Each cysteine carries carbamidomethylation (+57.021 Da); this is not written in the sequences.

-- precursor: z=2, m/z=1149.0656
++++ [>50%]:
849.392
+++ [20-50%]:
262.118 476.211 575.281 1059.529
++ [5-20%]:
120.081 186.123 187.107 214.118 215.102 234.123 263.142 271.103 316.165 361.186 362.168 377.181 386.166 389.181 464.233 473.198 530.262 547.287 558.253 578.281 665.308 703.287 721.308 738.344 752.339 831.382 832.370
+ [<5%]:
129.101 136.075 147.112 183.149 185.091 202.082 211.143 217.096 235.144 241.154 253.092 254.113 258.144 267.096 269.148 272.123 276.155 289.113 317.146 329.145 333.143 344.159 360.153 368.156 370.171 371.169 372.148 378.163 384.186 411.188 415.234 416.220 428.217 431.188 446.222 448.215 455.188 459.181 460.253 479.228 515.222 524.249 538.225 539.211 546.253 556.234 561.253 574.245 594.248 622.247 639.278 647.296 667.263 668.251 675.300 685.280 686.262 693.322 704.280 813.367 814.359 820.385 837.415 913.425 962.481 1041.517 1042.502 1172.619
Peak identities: [(120.081, "immonium F"), (129.101, "y1-H2O"), (136.075, "immonium Y"), (147.112, "y1"), (183.149, "int(IP-CO)"), (185.091, "int(PS)"), (186.123, "int(NV-CO)"), (187.107, "a2"), (202.082, "int(NS)"), (211.143, "int(IP)"), (214.118, "int(NV)"), (215.102, "b2"), (234.123, "int(FN-CO)"), (254.113, "int(PSS-H2O)"), (258.144, "y2-H2O"), (262.118, "int(FN)"), (271.103, "int(NSS-H2O)"), (272.123, "int(PSS)"), (276.155, "y2"), (289.113, "int(NSS)"), (344.159, "b3-H2O"), (361.186, "int(VFN)"), (362.168, "b3"), (377.181, "int(NVY)"), (386.166, "int(PSSN)"), (446.222, "y4-H2O"), (448.215, "a4"), (460.253, "int(VFNV)"), (464.233, "y4"), (473.198, "int(PSSNS)"), (476.211, "b4"), (524.249, "int(FNVY)"), (547.287, "a5"), (558.253, "b5-NH3"), (561.253, "y5-NH3"), (574.245, "int(PSSNST)"), (575.281, "b5"), (578.281, "y5"), (647.296, "y6-H2O"), (665.308, "y6"), (738.344, "b6"), (752.339, "y7"), (820.385, "b7-NH3"), (831.382, "y8-H2O"), (832.370, "y8-NH3"), (837.415, "b7"), (849.392, "y8"), (962.481, "y9"), (1041.517, "y10-H2O"), (1042.502, "y10-NH3"), (1059.529, "y10"), (1172.619, "y11")]
Sequence: DVFNVYVNSSIPIPSSNSTEK, near certain
Modifications: none
Calculated mass: 2296.1223 Da
Error: -2.5 ppm
Share of listed intensity explained: 75%
Cleavages seen: 16 of 20

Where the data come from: Experimental condition: run type: standard. The fragments were produced by HCD. Material: synthetic peptides.